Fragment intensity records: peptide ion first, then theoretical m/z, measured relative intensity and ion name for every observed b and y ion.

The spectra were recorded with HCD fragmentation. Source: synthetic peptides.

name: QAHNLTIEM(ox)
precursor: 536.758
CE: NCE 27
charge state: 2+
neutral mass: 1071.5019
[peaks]
- 166.053 : 100% <y1>
- 295.096 : 46% <y2>
- 333.172 : 2% <b6^2>
- 337.162 : 6% <b3>
- 408.180 : 9% <y3>
- 451.205 : 8% <b4>
- 454.235 : 4% <b8^2>
- 509.228 : 4% <y4>
- 564.289 : 17% <b5>
- 622.312 : 1% <y5>
- 665.337 : 28% <b6>
- 778.421 : 34% <b7>
- 873.413 : 3% <y7>
- 907.463 : 41% <b8>

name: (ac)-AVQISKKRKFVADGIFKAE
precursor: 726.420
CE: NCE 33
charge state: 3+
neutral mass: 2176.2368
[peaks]
- 148.060 : 29% <y1>
- 213.123 : 72% <b2>
- 219.098 : 32% <y2>
- 341.182 : 55% <b3>
- 347.193 : 44% <y3>
- 454.266 : 14% <b4>
- 494.261 : 18% <y4>
- 541.346 : 6% <b9^2>
- 614.880 : 9% <b10^2>
- 699.933 : 17% <b12^2>
- 757.446 : 28% <b13^2>
- 785.957 : 52% <b14^2>
- 818.980 : 6% <y14^2>
- 842.499 : 100% <b15^2>
- 862.496 : 19% <y15^2>
- 916.033 : 84% <b16^2>
- 919.038 : 11% <y16^2>
- 980.081 : 10% <b17^2>
- 983.068 : 11% <y17^2>
- 1015.599 : 7% <b18^2>

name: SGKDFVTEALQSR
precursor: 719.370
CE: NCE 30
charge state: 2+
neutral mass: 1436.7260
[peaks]
- 145.061 : 1% <b2>
- 175.119 : 5% <y1>
- 262.151 : 6% <y2>
- 273.156 : 11% <b3>
- 388.183 : 39% <b4>
- 390.210 : 7% <y3>
- 503.294 : 8% <y4>
- 535.251 : 26% <b5>
- 574.331 : 20% <y5>
- 634.320 : 28% <b6>
- 647.344 : 22% <y11^2>
- 675.854 : 6% <y12^2>
- 703.373 : 22% <y6>
- 735.367 : 4% <b7>
- 804.421 : 100% <y7>
- 864.410 : 3% <b8>
- 903.489 : 58% <y8>
- 935.447 : 3% <b9>
- 1048.531 : 3% <b10>
- 1050.558 : 49% <y9>
- 1165.585 : 56% <y10>
- 1176.589 : 2% <b11>

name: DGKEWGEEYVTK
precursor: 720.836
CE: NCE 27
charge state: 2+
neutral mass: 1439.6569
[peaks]
- 147.113 : 20% <y1>
- 248.160 : 57% <y2>
- 301.151 : 24% <b3>
- 347.229 : 17% <y3>
- 430.193 : 67% <b4>
- 510.292 : 18% <y4>
- 547.725 : 2% <b9^2>
- 616.273 : 28% <b5>
- 634.812 : 27% <y10^2>
- 639.335 : 11% <y5>
- 647.783 : 5% <b11^2>
- 663.322 : 61% <y11^2>
- 673.294 : 4% <b6>
- 768.377 : 7% <y6>
- 802.337 : 5% <b7>
- 825.399 : 79% <y7>
- 931.379 : 11% <b8>
- 1011.478 : 100% <y8>
- 1094.443 : 11% <b9>
- 1140.521 : 75% <y9>
- 1193.511 : 19% <b10>
- 1268.616 : 2% <y10>
- 1294.559 : 8% <b11>